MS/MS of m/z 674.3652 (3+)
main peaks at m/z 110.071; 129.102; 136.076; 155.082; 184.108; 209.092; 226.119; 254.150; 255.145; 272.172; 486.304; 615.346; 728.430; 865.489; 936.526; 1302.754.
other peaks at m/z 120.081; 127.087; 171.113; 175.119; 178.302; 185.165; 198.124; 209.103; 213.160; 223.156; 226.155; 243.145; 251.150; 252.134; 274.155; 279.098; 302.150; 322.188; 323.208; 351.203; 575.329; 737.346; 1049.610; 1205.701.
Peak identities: 175.12 (y1 +R); 272.17 (y2 +P); 486.30 (y4 +TL); 615.35 (y5 +E); 728.43 (y6 +L); 865.49 (y7 +H); 936.53 (y8 +A); 1049.61 (y9 +L); 1205.70 (y11 +GV); 1302.75 (y12 +P); 243.15 (b2 +NK); 255.15 (y2-NH3); 226.12 (b2-NH3); 127.09 (internal PG-CO); 155.08 (internal PG); 185.17 (internal VL-CO); 209.10 (internal AH); 213.16 (internal VL); 223.16 (internal HL-CO); 251.15 (internal HL); 252.13 (internal PPG); 254.15 (internal PGV); 279.10 (internal YD); 322.19 (internal LAH); 351.20 (internal PPGV); 575.33 (internal PGVLAH); 110.07 (imm. H); 136.08 (imm. Y)
Possible peptides: {"NKYDTPPGVLAHLETLPR": "99%"}
PTMs: none; Chemical formula: C91H145N25O27; Error: -0.2 ppm; Backbone bonds with an ion: 11 of 17; Order not fixed by the main ion series: N1-K2, Y3-P6, G8-V9, T15-L16

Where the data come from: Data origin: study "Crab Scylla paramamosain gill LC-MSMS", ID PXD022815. Biological source: Scylla paramamosain. Gill proteins extracted with 8 M urea and sonication, cleaned up, separated by SDS-PAGE in five fractions, in-gel trypsin digestion, fractions pooled; C18 nanoLC with 194 min gradient on Orbitrap Fusion Lumos, DDA HCD; MaxQuant LFQ. Proteins were digested with trypsin. Mass spectrometer: Orbitrap Fusion Lumos. Fragmentation method: HCD.